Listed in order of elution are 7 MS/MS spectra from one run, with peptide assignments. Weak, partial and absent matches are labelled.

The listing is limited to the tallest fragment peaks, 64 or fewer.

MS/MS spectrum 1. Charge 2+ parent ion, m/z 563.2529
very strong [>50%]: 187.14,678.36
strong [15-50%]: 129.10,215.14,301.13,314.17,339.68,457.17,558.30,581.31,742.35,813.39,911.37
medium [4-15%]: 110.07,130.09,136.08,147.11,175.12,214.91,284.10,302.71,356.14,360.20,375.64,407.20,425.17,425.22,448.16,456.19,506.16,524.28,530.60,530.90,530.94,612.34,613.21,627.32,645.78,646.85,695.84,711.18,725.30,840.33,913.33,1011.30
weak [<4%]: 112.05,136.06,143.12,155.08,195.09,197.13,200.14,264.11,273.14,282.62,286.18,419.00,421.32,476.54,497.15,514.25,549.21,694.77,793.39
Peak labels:
| m/z | ion |
|---|---|
| 175.12 | y1 +R |
| 360.20 | y3 +GQ |
| 558.30 | y5 +PT |
| 725.30 | y6 +S[Phospho] |
| 840.33 | y7 +D |
| 911.37 | y8 +A |
| 456.19 | y8(2+) |
| 215.14 | b2 +TI |
| 286.18 | b3 +A |
| 627.32 | y6-H3PO4 |
| 314.17 | y6-H3PO4(2+) |
| 742.35 | y7-H3PO4 |
| 813.39 | y8-H3PO4 |
| 407.20 | y8-H3PO4(2+) |
| 197.13 | b2-H2O |
| 187.14 | a2 |
Possible identities:
- TIADS[Phospho]PTGQR [99%]
Modified residues: phosphorylation on S5
Molecular formula: C42H73N14O20P
Backbone bonds with an ion: 6 of 9
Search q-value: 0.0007
Species: Homo sapiens
Specificity: one end was not made by the enzyme

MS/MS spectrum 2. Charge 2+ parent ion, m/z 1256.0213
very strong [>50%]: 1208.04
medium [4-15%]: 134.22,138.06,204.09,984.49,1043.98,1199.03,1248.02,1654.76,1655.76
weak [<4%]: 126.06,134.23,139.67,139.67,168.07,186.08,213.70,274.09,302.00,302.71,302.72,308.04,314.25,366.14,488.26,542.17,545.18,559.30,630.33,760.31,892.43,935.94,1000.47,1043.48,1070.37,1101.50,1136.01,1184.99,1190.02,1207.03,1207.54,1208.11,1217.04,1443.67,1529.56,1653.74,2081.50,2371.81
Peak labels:
| m/z | ion |
|---|---|
| 488.26 | y5 |
| 559.30 | y6 +A |
| 630.33 | y7 +A |
| 984.49 | y10 +PQE |
| 1653.74 | y16 |
| 1070.37 | b10 |
| 545.18 | b6-H3PO4 |
| 760.31 | b8-H3PO4 |
| 1207.03 | parent-H3PO4(2+) |
Possible identities:
- S[Phospho]GSDSESKPDQEAEPQEAAGAQGR [70%]
- SGS[Phospho]DSESKPDQEAEPQEAAGAQGR [10%]
The doubt is over which residue is modified.

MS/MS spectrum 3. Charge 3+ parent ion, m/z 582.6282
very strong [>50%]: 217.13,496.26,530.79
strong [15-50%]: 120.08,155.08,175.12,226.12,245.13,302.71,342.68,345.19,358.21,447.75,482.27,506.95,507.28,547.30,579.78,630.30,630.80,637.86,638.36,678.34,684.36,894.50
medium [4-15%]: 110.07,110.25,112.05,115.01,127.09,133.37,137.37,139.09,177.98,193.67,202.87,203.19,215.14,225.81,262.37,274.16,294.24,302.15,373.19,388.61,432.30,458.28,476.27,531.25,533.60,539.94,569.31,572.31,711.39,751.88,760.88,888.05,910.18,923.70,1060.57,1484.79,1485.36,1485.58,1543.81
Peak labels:
| m/z | ion |
|---|---|
| 175.12 | y1 +R |
| 476.27 | y4 +VAM |
| 547.30 | y5 +A |
| 274.16 | y5(2+) |
| 342.68 | y6(2+) +H |
| 894.50 | y8 +PL |
| 447.75 | y8(2+) |
| 531.25 | y9(2+) +S[Phospho] |
| 579.78 | y10(2+) +P |
| 630.30 | y11(2+) +T |
| 226.12 | b3 +AGP |
| 373.19 | b4 +F |
| 482.27 | y9-H3PO4(2+) |
| 1060.57 | y10-H3PO4 |
| 530.79 | y10-H3PO4(2+) |
| 637.86 | y12-H3PO4(2+) |
| 711.39 | y13-H3PO4(2+) |
| 569.31 | b6-H2O |
| 345.19 | a4 |
| 127.09 | int. GP-CO |
| 155.08 | int. GP |
| 215.14 | int. LT |
| 217.13 | int. PF-CO |
| 245.13 | int. PF |
| 302.15 | int. GPF |
| 358.21 | int. PFL |
| 110.07 | imm. H |
| 120.08 | imm. F |
| 630.80 | y11(2+) isotope |
| 638.36 | y12-H3PO4(2+) isotope |
Possible identities:
- AGPFLTPS[Phospho]PLHAVAMR isolated at M+1 [99%]
Modified residues: phosphorylation on S8
Molecular formula: C76H122N21O22PS
Backbone bonds with an ion: 10 of 15
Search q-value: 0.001
Species: Homo sapiens

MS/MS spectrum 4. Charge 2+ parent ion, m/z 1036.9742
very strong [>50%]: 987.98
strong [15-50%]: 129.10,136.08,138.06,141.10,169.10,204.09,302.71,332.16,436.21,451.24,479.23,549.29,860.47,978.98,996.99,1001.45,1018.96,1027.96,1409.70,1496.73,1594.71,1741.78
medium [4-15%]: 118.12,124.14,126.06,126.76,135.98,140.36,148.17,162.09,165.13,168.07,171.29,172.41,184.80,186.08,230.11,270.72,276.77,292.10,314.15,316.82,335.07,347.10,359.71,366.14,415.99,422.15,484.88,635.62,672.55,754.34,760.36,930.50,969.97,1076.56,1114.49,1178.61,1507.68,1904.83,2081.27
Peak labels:
| m/z | ion |
|---|---|
| 436.21 | y4 |
| 549.29 | y5 +L |
| 860.47 | y8 +PTI |
| 169.10 | b2 +AP |
| 332.16 | b3 +Y |
| 479.23 | b4 +F |
| 129.10 | y1-H2O |
| 1076.56 | y10-H3PO4 |
| 314.15 | b3-H2O |
| 1114.49 | b11-H3PO4 |
| 141.10 | a2 |
| 451.24 | a4 |
| 1027.96 | parent-NH3(2+) |
| 136.08 | imm. Y |
Possible identities:
- APYFSGSSTFS[Phospho]PTILSSDK isolated at M+1 [85%]
Modified residues: phosphorylation on S11
Molecular formula: C90H135N20O34P
Backbone bonds with an ion: 6 of 18
Species: Homo sapiens

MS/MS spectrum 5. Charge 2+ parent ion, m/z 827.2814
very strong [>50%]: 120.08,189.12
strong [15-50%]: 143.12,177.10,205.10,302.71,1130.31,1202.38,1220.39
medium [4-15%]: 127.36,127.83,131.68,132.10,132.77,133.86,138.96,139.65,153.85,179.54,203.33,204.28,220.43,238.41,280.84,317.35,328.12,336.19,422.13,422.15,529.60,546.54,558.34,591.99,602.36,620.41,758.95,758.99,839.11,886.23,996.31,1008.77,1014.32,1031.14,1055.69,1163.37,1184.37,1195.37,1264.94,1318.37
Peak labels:
| m/z | ion |
|---|---|
| 132.10 | y1 +L |
| 189.12 | y2 +G |
| 336.19 | y3 +F |
| 886.23 | b7 |
| 1130.31 | b9 +ED |
| 1318.37 | b11 +MG |
| 328.12 | b3-H3PO4 |
| 1163.37 | b10-H3PO4 |
| 1220.39 | b11-H3PO4 |
| 177.10 | int. GF-CO |
| 205.10 | int. GF |
| 120.08 | imm. F |
Possible identities:
- EES[Phospho]EESDEDMGFGL [60%]
- EESEES[Phospho]DEDMGFGL [40%]
The doubt is over which residue is modified.

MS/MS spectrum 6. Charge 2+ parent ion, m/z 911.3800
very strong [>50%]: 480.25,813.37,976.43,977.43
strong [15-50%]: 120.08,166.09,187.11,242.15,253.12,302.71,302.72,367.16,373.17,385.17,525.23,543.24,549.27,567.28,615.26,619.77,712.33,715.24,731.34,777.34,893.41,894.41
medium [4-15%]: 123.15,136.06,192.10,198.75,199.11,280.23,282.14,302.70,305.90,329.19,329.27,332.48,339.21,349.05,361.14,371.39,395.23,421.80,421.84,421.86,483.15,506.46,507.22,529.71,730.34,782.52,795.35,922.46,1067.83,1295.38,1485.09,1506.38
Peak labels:
| m/z | ion |
|---|---|
| 166.09 | y1 +F |
| 253.12 | y2 +S |
| 615.26 | y6 |
| 813.37 | y8 +PT |
| 976.43 | y9 +Y |
| 483.15 | b4 |
| 795.35 | y8-H2O |
| 385.17 | b4-H3PO4 |
| 373.17 | int. PTSS |
| 525.23 | int. YYPT |
| 120.08 | imm. F |
Possible identities:
- SS[Phospho]LDLSYYPTSSSTSF [55%]
- S[Phospho]SLDLSYYPTSSSTSF [35%]
The doubt is over which residue is modified.
Species: Homo sapiens

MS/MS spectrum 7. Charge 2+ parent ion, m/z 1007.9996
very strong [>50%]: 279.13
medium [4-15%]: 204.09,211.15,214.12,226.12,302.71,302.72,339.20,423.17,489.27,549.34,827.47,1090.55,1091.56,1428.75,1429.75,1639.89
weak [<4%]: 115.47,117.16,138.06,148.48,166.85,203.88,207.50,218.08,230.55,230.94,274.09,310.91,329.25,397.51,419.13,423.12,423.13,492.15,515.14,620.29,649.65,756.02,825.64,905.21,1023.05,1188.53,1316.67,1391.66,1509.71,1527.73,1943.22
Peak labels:
| m/z | ion |
|---|---|
| 279.13 | y2 +PY |
| 489.27 | y4 +PL |
| 827.47 | y7 +PQL |
| 214.12 | b2 +NV |
| 1188.53 | b11 |
| 1090.55 | b11-H3PO4 |
| 1428.75 | b14-H3PO4 |
| 1509.71 | b14-NH3 |
| 211.15 | int. PL |
| 226.12 | int. PQ |
| 339.20 | int. LPQ |
| 549.34 | int. PLPQL |
| 1091.56 | b11-H3PO4 isotope |
Possible identities:
- NVSQLS[Phospho]PDGPLPQLPLPY [50%]
- NVS[Phospho]QLSPDGPLPQLPLPY [10%]
The doubt is over which residue is modified.

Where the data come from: In terms of species, the sample is from Homo sapiens. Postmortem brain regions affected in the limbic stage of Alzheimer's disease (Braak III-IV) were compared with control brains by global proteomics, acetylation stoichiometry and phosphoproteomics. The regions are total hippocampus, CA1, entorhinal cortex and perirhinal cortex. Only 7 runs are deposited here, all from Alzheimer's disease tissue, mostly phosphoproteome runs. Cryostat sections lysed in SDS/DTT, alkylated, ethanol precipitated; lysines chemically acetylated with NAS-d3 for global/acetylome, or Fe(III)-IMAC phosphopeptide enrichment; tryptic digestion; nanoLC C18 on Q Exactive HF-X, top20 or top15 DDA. Experimental condition: material: brain tissue, perirhinal cortex; clinical group: Alzheimer's disease (Braak stage III-IV); extract: Fe(III)-IMAC phosphopeptide enrichment. Digestion enzyme: trypsin. The fragments were produced by HCD.